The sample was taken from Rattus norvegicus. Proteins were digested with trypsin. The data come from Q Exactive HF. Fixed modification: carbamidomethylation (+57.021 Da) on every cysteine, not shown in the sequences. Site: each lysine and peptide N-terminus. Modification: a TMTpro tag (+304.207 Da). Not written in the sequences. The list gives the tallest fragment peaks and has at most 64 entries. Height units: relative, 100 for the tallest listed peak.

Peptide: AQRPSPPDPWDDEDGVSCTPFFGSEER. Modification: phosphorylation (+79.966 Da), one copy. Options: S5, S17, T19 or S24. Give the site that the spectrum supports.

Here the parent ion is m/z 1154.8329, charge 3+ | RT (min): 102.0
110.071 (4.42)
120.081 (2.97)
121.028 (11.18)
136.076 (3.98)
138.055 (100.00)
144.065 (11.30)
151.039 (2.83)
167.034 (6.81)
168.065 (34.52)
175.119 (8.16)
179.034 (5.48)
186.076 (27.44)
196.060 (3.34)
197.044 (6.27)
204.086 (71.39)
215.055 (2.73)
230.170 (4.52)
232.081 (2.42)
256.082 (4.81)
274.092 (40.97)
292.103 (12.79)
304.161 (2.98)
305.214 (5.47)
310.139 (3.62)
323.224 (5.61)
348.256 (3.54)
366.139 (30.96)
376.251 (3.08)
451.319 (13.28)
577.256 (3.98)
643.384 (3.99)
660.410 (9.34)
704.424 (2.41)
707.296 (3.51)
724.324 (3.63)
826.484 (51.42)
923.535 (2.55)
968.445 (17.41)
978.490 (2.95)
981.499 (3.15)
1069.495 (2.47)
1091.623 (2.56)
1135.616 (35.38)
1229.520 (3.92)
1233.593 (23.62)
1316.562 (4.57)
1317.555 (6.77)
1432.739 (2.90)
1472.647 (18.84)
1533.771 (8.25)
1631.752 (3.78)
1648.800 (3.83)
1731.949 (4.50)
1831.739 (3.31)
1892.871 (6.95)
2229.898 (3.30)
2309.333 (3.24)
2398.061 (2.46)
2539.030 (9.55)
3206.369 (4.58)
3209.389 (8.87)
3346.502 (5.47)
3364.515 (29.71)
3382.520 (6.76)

The location is S5: AQRPS[+79.9663]PPDPWDDEDGVSCTPFFGSEER. b8 at 1233.593, y13 at 1472.647 and y22 at 2539.030 can be explained by S5 but not by S17. Fits S5, not T19: b8 at 1233.593, y13 at 1472.647 and y22 at 2539.030. The ion evidence from y8 at 968.445, b8 at 1233.593 and y13 at 1472.647 matches a modified S5 and not a modification on S24.

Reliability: 99%
Identified fragments: imm. F 120.081; y1 175.119; y2 304.161; whole tag 305.214; internal-PPD 310.139; a1 348.256; b1 376.251; y5 577.256; b3-NH3 643.384; b3 660.410; y6-NH3 707.296; y6 724.324; b5-H3PO4 826.484; b6-H3PO4 923.535; y8 968.445; y9 1069.495; b8-H3PO4 1135.616; y10 1229.520; b8 1233.593; y11 1316.562; y11 isotope 1317.555; y13 1472.647; b11-H3PO4 1533.771; b11 1631.752; b12-H3PO4 1648.800; y16 1831.739; b14-H3PO4 1892.871; y19 2229.898; y22 2539.030